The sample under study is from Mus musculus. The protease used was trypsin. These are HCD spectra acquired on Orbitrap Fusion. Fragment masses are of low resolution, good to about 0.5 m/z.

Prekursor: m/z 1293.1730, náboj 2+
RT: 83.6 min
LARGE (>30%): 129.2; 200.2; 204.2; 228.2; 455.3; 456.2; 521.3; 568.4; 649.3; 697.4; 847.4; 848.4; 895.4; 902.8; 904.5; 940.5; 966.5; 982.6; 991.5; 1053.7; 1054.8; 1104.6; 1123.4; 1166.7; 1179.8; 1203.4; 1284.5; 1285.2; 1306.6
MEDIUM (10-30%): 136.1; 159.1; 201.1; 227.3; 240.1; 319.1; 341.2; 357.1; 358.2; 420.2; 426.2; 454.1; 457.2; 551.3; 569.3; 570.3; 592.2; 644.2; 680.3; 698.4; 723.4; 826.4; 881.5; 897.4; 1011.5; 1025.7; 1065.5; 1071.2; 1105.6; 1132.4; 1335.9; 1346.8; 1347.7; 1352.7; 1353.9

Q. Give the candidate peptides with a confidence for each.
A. NILNIEKDLGELELSGPTGATTDGK
Assignment confidence: very high

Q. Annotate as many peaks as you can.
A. 129.2 -> y1-H2O | 200.2 -> a2 | 204.2 -> y2 | 228.2 -> b2 | 319.1 -> y3 | 341.2 -> b3 | 420.2 -> y4 | 455.3 -> b4 | 521.3 -> y5 | 551.3 -> b5-NH3 | 568.4 -> b5 | 569.3 -> b5 iso1 | 592.2 -> y6 | 649.3 -> y7 | 680.3 -> b6-NH3 | 697.4 -> b6 | 698.4 -> b6 iso1 | 847.4 -> y9 | 904.5 -> y10 | 940.5 -> b8 | 991.5 -> y11 | 1025.7 -> a9 | 1053.7 -> b9 | 1054.8 -> b9 iso1 | 1104.6 -> y12 | 1105.6 -> y12 iso1 | 1123.4 -> y22^2 | 1179.8 -> y23^2 | 1284.5 -> precursor-H2O^2 | 1346.8 -> y14 | 1347.7 -> y14 iso1 | 1352.7 -> b12

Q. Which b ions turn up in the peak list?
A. b2, b3, b4, b5, b6, b8, b9 and b12.

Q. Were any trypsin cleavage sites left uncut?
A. Uncut after K7; total 1.

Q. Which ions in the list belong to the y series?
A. y2, y3, y4, y5, y6, y7, y9, y10, y11, y12, y14, y22 and y23.

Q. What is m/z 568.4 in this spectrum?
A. m/z 568.4 corresponds to b5, i.e. the first 5 residues (NILNI), charge 1+.